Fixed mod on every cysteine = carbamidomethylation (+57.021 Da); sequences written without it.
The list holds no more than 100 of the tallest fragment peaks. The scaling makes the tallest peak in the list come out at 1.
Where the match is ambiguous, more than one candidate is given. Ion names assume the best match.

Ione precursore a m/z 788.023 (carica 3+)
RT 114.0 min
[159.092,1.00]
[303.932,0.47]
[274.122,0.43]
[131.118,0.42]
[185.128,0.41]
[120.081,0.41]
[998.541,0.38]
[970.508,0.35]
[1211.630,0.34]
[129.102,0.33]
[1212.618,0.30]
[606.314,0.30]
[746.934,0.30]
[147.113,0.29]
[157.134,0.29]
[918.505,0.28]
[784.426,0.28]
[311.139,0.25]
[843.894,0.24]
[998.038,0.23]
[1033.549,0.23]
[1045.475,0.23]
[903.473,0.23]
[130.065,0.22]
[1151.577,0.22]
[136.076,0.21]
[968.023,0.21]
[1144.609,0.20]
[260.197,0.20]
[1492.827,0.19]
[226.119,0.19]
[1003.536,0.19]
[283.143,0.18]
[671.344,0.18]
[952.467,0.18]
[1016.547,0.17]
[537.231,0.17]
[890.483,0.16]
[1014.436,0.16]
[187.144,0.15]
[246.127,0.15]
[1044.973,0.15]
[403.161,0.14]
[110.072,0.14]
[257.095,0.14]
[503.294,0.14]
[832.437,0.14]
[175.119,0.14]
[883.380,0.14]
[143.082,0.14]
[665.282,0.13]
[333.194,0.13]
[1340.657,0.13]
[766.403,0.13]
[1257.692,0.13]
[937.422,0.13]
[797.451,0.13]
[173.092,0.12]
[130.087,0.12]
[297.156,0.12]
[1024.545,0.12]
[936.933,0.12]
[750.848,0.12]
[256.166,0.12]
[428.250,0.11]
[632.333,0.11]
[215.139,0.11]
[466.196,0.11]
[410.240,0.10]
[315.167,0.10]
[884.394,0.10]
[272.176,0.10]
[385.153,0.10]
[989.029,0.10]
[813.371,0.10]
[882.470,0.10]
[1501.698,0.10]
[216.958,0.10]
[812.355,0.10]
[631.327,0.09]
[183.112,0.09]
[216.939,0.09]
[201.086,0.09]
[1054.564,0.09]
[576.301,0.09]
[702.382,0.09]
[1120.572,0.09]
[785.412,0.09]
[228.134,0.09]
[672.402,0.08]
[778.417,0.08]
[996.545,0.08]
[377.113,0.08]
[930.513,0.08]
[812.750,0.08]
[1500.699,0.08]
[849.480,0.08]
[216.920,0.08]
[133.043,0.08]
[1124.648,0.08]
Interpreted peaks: 147.113: y1 +K; 333.194: y2 +W; 503.294: y4 +GL; 632.333: y5 +E; 882.470: y7 +HL; 1211.630: y10 +PMT; 606.314: y10^2; 1340.657: y11 +E; 1500.699: y12 +C; 750.848: y12^2; 843.894: y13^2 +W; 936.933: y14^2 +W; 1044.973: y16^2 +TD; 274.122: b2 +LC; 129.102: y1-H2O; 130.087: y1-NH3; 246.127: a2; 377.113: internal CTD; 385.153: internal TDW-H2O; 403.161: internal TDW; 110.072: imm H; 133.043: imm C(cam); 159.092: imm W; 1045.475: y16^2 isotope; 1501.698: y12 isotope
Peptide matches:
1. LCTDWWCEPMTHLEGLWK: 99%
Modified residues: only the fixed ones
Formula: C107H152N26O29S3
Monoisotopic mass: 2361.0381 Da
Intensity explained: 29%
Bond coverage: 11 of 17
Species: Mus musculus
Precursor neutral mass: 2361.047 Da
Residues whose order the peaks leave open: L1-C2, T3-D4, P9-T11, H12-L13, G15-L16

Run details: The sample originates from Mus musculus. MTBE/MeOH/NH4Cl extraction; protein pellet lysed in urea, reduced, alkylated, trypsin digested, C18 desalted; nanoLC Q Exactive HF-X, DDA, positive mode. Sample details: genotype: wild type; health: healthy. The proteins were cleaved with trypsin. Instrument used: Q Exactive HF-X. Fragmentation used: HCD.